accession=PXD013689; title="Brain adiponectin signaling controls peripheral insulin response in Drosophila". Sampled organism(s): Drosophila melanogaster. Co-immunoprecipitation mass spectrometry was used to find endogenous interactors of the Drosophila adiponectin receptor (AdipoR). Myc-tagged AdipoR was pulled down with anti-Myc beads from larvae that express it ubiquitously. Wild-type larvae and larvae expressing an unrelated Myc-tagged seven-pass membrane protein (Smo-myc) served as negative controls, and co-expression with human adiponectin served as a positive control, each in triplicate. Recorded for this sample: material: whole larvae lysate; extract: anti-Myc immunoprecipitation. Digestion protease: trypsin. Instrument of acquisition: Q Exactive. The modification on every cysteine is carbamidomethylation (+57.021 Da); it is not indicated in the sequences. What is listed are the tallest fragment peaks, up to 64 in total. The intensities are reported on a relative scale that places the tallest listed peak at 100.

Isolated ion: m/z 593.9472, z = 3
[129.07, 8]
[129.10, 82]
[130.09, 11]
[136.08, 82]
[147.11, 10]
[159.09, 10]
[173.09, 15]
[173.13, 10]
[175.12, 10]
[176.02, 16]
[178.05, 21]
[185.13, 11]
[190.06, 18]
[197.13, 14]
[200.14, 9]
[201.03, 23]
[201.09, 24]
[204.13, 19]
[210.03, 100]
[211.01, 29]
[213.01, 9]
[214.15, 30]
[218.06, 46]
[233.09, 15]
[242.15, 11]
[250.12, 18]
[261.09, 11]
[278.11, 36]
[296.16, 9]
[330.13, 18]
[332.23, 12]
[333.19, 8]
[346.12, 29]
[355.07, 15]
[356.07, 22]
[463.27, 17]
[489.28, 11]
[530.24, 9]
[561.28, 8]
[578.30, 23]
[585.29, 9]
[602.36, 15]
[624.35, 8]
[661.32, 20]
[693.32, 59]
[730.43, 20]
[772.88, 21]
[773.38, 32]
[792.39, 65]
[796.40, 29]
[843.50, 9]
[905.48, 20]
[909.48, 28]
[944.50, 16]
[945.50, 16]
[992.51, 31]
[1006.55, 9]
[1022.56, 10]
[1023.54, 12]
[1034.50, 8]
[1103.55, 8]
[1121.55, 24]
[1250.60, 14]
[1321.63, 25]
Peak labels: 147.11 = y1 +K, 204.13 = y2 +G, 332.23 = y3 +K, 463.27 = y4 +M, 578.30 = y5 +D, 693.32 = y6 +D, 792.39 = y7 +V, 905.48 = y8 +L, 992.51 = y9 +S, 1121.55 = y10 +E, 561.28 = y10(2+), 1250.60 = y11 +E, 1321.63 = y12 +A, 661.32 = y12(2+), 218.06 = b2 +GC, 346.12 = b3 +Q, 129.10 = y1-18, 130.09 = y1-17, 772.88 = y14-18(2+), 773.38 = y14-17(2+), 190.06 = a2, 330.13 = internal AEE
Top candidate: GCQIAEESLVDDMKGK (confidence 99%)
Theoretical neutral mass: 1778.8179 Da
Protein match: Glutamate dehydrogenase, mitochondrial (Gdh, P54385)
Neutral mass: 1778.820 Da
Order taken from the database: G1-C2